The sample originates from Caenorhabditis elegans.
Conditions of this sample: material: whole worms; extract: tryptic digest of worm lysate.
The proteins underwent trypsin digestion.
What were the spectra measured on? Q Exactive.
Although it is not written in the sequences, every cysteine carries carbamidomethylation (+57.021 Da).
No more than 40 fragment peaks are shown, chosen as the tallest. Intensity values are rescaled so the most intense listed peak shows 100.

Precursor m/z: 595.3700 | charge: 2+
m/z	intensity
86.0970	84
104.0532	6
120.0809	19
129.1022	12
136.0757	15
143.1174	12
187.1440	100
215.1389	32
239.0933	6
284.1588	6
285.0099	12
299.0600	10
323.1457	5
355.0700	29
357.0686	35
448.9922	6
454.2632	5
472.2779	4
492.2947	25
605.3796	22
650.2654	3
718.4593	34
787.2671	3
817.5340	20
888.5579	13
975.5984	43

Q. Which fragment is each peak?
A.
86.0970,L/I immonium
120.0809,F immonium
187.1440,a2
215.1389,b2
284.1588,b3-H2O
454.2632,b5-H2O
472.2779,b5
492.2947,y4
605.3796,y5
718.4593,y6
817.5340,y7
888.5579,y8
975.5984,y9

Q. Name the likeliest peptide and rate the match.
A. TLSAVIIGFIR
How sure: 99%

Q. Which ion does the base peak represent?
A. It is a2 at m/z 187.1440: the first 2 residues (TL), charge 1+, minus CO.

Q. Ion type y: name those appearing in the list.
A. y4, y5, y6, y7, y8 and y9.